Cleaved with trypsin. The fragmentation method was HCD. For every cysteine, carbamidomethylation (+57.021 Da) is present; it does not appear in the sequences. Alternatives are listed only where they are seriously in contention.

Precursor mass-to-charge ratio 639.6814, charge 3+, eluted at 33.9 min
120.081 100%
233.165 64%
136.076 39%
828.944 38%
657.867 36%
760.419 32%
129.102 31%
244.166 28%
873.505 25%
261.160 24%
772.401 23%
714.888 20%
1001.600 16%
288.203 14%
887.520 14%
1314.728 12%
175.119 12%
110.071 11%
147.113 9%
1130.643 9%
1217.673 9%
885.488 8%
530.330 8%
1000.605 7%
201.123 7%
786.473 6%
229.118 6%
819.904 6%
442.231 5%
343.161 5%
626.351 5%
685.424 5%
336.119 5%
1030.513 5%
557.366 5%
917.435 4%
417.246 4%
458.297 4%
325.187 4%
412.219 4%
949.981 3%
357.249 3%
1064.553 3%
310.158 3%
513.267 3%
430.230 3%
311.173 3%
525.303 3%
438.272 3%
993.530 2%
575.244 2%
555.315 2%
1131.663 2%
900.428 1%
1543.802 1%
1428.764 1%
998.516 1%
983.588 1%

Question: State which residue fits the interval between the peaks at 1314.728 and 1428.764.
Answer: The spacing comes out at 114.036. That corresponds to asparagine (N), residue mass 114.043.

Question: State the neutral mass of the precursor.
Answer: 1916.022 Da. Working: subtract the proton mass 1.00728 from the m/z, then multiply by 3.

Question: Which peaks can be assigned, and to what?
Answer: 175.119: y1 +R, 288.203: y2 +L, 417.246: y3 +E, 530.330: y4 +I, 760.419: y6 +TE, 873.505: y7 +I, 1001.600: y8 +K, 1130.643: y9 +E, 1217.673: y10 +S, 1314.728: y11 +P, 657.867: y11(2+), 1428.764: y12 +N, 714.888: y12(2+), 1543.802: y13 +D, 772.401: y13(2+), 828.944: y14(2+) +I, 885.488: y15(2+) +L, 261.160: b2 +FL, 983.588: y8-H2O, 233.165: a2, 201.123: int. ID-CO, 229.118: int. ID, 343.161: int. IDN, 442.231: int. PSEK, 555.315: int. PSEKI, 120.081: Imm-F

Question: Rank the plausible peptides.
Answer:
- FLIDNPSEKITEIELR	almost certain

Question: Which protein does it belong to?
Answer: Cleavage and polyadenylation specificity factor subunit 2 (CPSF2, Q9P2I0), residues 367 to 382.

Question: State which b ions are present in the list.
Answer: b2.

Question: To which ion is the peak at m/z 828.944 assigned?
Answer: You are looking at y14(2+) at m/z 828.944, which corresponds to the last 14 residues (IDNPSEKITEIELR), charge 2+.

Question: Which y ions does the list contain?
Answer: y1, y2, y3, y4, y6, y7, y8, y9, y10, y11, y12, y13, y14 and y15.